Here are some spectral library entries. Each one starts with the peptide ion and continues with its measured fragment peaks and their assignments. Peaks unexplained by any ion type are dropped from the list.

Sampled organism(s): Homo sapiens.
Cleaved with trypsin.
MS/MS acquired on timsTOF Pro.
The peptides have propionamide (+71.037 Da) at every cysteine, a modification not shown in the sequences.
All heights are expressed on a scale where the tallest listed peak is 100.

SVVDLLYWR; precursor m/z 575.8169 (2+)
286.178 3 b3
328.190 2 int. VDL
342.203 4 int. DLL
344.173 10 y2-NH3
361.198 9 y2
401.210 8 b4
441.269 3 int. VDLL
486.296 2 a5
507.241 2 y3-NH3
514.290 3 b5
524.263 51 y3
620.323 3 y4-NH3
637.345 50 y4
733.401 3 y5-NH3
750.430 62 y5
847.447 3 y6-H2O
848.427 6 y6-NH3
865.454 90 y6
946.519 5 y7-H2O
964.520 100 y7
Reliability: 0.99

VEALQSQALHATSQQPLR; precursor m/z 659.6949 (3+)
300.158 42 b3
611.340 32 y11++
675.370 48 y12++
718.883 67 y13++
774.402 34 y14-NH3++
774.908 37 y14-NH3++ isotope
782.912 33 y14++
829.450 16 y7
839.462 28 y15++
874.974 100 y16++
900.491 37 y8
940.496 42 b9
1037.548 33 y9
Reliability: 0.99

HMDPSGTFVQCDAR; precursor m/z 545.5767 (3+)
246.157 12 y2
323.141 5 y5-H2O++
361.182 10 y3
366.124 11 b3-H2O
384.133 25 b3
481.194 3 b4
518.207 7 y4-NH3
535.231 42 y4
550.209 11 b5-H2O
568.221 8 b5
607.232 5 b6-H2O
625.241 17 b6
645.274 9 y5-H2O
646.261 25 y5-NH3
663.287 100 y5
698.295 8 a7
708.279 51 b7-H2O
726.291 28 b7
762.357 45 y6
845.361 5 a8
855.344 9 b8-H2O
873.358 21 b8
909.430 16 y7
954.412 3 b9-H2O
972.420 3 b9
Reliability: 0.99